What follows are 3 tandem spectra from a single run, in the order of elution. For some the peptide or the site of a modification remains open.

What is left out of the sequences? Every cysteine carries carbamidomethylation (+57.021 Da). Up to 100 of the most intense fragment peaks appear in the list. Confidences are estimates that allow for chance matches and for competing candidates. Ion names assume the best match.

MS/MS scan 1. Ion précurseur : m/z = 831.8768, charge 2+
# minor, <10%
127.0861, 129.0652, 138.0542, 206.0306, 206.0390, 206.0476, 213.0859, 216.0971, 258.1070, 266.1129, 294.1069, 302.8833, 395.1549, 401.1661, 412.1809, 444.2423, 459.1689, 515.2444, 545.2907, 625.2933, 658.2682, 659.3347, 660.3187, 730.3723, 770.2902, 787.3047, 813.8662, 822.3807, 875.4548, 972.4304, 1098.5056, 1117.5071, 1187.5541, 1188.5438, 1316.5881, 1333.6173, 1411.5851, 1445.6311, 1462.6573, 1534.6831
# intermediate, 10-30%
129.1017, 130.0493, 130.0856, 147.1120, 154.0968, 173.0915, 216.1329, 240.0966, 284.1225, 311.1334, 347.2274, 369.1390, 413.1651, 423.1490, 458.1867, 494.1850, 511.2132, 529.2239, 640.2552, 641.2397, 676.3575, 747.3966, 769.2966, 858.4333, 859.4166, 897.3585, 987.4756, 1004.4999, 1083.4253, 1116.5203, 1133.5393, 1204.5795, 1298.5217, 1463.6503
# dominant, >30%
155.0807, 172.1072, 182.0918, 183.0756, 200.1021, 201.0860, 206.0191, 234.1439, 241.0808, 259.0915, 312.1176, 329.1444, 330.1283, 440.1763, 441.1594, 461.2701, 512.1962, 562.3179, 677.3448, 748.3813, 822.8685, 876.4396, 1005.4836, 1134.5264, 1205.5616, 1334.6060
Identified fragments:
147.1120 y1
234.1439 y2
347.2274 y3
461.2701 y4
562.3179 y5
677.3448 y6
748.3813 y7
876.4396 y8
1005.4836 y9
1134.5264 y10
1205.5616 y11
1334.6060 y12
1463.6503 y13
1534.6831 y14
200.1021 b2
329.1444 b3
458.1867 b4
529.2239 b5
658.2682 b6
787.3047 b7
129.1017 y1-H2O
130.0856 y1-NH3
216.1329 y2-H2O
444.2423 y4-NH3
545.2907 y5-NH3
659.3347 y6-H2O
660.3187 y6-NH3
730.3723 y7-H2O
858.4333 y8-H2O
859.4166 y8-NH3
987.4756 y9-H2O
1116.5203 y10-H2O
1117.5071 y10-NH3
1187.5541 y11-H2O
1188.5438 y11-NH3
1316.5881 y12-H2O
1445.6311 y13-H2O
182.0918 b2-H2O
183.0756 b2-NH3
311.1334 b3-H2O
312.1176 b3-NH3
440.1763 b4-H2O
441.1594 b4-NH3
511.2132 b5-H2O
512.1962 b5-NH3
640.2552 b6-H2O
641.2397 b6-NH3
769.2966 b7-H2O
897.3585 b8-H2O
1083.4253 b10-H2O
1411.5851 b13-H2O
172.1072 a2
822.8685 p-H2O^2+
173.0915 int(AE-CO)
201.0860 int(AE)
216.0971 int(TN)
240.0966 int(EQ-H2O)
241.0808 int(EE-H2O)
258.1070 int(EQ)
259.0915 int(EE)
330.1283 int(AEE)
401.1661 int(AEEA)
459.1689 int(EEAE)
First choice: QAEEAEEQAN(deam)TNLSK
Assignment confidence: 98%
Also possible: none
Explained intensity: 80%
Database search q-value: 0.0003
Order taken from the database: none

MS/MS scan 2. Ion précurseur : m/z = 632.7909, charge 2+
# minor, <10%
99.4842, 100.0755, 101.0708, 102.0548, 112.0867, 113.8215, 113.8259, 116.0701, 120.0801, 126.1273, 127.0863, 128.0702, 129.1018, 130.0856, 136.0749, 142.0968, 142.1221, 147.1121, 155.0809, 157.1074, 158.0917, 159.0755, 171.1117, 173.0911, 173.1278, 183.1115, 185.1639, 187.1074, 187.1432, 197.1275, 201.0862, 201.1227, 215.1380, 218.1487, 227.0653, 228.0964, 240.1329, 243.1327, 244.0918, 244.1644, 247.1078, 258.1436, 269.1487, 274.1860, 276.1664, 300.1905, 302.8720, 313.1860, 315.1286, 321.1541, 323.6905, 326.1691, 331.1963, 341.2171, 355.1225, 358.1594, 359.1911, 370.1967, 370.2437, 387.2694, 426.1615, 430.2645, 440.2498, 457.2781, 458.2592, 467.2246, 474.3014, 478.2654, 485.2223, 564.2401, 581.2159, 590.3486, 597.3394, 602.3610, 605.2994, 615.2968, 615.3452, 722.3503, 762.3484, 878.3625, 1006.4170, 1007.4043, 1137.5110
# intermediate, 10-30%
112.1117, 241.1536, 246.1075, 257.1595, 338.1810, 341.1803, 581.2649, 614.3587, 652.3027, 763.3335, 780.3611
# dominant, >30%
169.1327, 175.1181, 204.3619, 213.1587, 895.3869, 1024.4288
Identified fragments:
175.1181 y1
338.1810 y2
467.2246 y3
581.2649 y4
652.3027 y5
780.3611 y6
895.3869 y7
1024.4288 y8
1137.5110 y9
128.0702 b1
241.1536 b2
370.1967 b3
485.2223 b4
157.1074 y1-H2O
158.0917 y1-NH3
321.1541 y2-NH3
564.2401 y4-NH3
762.3484 y6-H2O
763.3335 y6-NH3
878.3625 y7-NH3
1006.4170 y8-H2O
1007.4043 y8-NH3
100.0755 a1
213.1587 a2
215.1380 int(LE-CO)
243.1327 int(LE)
244.0918 int(DQ)
315.1286 int(DQA)
358.1594 int(LED)
101.0708 imm. Q
102.0548 imm. E
112.0867 imm. R-NH3
136.0749 imm. Y
First choice: (+26)-TLEDQANEYR
Assignment confidence: 80%
Also possible: none

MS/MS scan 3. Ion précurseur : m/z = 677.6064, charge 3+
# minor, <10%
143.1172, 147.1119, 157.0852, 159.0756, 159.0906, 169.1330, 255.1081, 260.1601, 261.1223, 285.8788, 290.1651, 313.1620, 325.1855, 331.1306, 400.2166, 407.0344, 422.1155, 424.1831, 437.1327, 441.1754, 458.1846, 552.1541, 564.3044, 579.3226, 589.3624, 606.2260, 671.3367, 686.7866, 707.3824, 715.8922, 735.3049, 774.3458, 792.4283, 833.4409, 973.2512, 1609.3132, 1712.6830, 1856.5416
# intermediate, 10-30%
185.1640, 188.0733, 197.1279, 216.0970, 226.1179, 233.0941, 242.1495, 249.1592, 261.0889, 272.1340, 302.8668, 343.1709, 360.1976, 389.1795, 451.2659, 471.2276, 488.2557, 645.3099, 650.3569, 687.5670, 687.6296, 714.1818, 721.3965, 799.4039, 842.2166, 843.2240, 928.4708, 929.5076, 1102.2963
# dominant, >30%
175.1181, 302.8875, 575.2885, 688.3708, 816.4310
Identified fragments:
175.1181 y1
360.1976 y3
488.2557 y4
575.2885 y5
688.3708 y6
816.4310 y7
929.5076 y8
261.0889 b2
842.2166 b7
973.2512 b8
1102.2963 b9
272.1340 y2-NH3
343.1709 y3-NH3
471.2276 y4-NH3
799.4039 y7-NH3
233.0941 a2
216.0970 int(SQ)
242.1495 int(IQ)
400.2166 int(LSQA)
First choice: MEGDLNEMEIQLSQANR and an iron(III) ion in place of three protons (+52.911 Da), position not fixed by the fragments
Assignment confidence: 90%
Also possible: none

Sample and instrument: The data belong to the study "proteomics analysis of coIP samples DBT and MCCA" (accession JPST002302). Species sampled: Mus musculus. Recorded for this sample: genotype: wild type; treatment: anti-DBT antibody pull-down. Digested with trypsin. Fragmentation: HCD; instrument: Q Exactive.